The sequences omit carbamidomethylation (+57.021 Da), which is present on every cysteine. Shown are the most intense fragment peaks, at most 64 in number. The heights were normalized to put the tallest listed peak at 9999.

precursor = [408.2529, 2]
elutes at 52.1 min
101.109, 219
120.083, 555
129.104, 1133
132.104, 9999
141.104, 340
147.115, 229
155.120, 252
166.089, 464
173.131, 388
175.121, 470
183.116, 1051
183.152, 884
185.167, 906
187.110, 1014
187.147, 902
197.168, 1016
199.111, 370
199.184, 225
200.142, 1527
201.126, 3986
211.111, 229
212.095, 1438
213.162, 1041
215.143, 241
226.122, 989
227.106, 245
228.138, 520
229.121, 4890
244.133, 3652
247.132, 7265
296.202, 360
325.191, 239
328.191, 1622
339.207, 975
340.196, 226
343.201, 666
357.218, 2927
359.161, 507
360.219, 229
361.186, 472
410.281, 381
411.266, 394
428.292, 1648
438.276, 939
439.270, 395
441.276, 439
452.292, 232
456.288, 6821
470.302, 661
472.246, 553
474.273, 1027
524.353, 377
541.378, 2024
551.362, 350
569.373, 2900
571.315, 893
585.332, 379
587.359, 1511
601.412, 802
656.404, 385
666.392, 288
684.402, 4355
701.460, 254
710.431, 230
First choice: KDLVIDL
Reliability: confident, 99%
Could also be: none found
Monoisotopic mass: 814.4800 Da; Precursor mass error: +13.8 ppm; Intensity explained: 66%; Backbone bonds with an ion: 5 of 6; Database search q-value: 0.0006; From protein: MBL fold metallo-hydrolase (RAK27_07335, A0AAW9JXV8); Residues: 242-248; Residues whose order the peaks leave open: K1-D2
Peak assignments:
101.109, 219 "a1"
120.083, 555 "n/a"
129.104, 1133 "n/a"
132.104, 9999 "y1"
141.104, 340 "n/a"
147.115, 229 "n/a"
155.120, 252 "n/a"
166.089, 464 "n/a"
173.131, 388 "n/a"
175.121, 470 "n/a"
183.116, 1051 "n/a"
183.152, 884 "n/a"
185.167, 906 "internal-LV-28"
187.110, 1014 "n/a"
187.147, 902 "n/a"
197.168, 1016 "n/a"
199.111, 370 "n/a"
199.184, 225 "n/a"
200.142, 1527 "n/a"
201.126, 3986 "n/a"
211.111, 229 "n/a"
212.095, 1438 "n/a"
213.162, 1041 "internal-LV"
215.143, 241 "n/a"
226.122, 989 "b2-18"
227.106, 245 "b2-17"
228.138, 520 "n/a"
229.121, 4890 "y2-18"
244.133, 3652 "b2"
247.132, 7265 "y2"
296.202, 360 "n/a"
325.191, 239 "n/a"
328.191, 1622 "internal-DLV"
339.207, 975 "b3-18"
340.196, 226 "n/a"
343.201, 666 "n/a"
357.218, 2927 "b3"
359.161, 507 "n/a"
360.219, 229 "y3"
361.186, 472 "n/a"
410.281, 381 "n/a"
411.266, 394 "n/a"
428.292, 1648 "a4"
438.276, 939 "b4-18"
439.270, 395 "n/a"
441.276, 439 "y4-18"
452.292, 232 "n/a"
456.288, 6821 "b4"
470.302, 661 "n/a"
472.246, 553 "n/a"
474.273, 1027 "n/a"
524.353, 377 "n/a"
541.378, 2024 "a5"
551.362, 350 "b5-18"
569.373, 2900 "b5"
571.315, 893 "n/a"
585.332, 379 "n/a"
587.359, 1511 "n/a"
601.412, 802 "n/a"
656.404, 385 "a6"
666.392, 288 "b6-18"
684.402, 4355 "b6"
701.460, 254 "n/a"
710.431, 230 "n/a"

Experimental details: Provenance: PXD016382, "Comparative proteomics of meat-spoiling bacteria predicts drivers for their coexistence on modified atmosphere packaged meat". The sample: material: bacterial cells; medium: meat simulation medium; time: exponential growth phase. Digestion was done with trypsin. Measured on Q Exactive HF-X (HCD).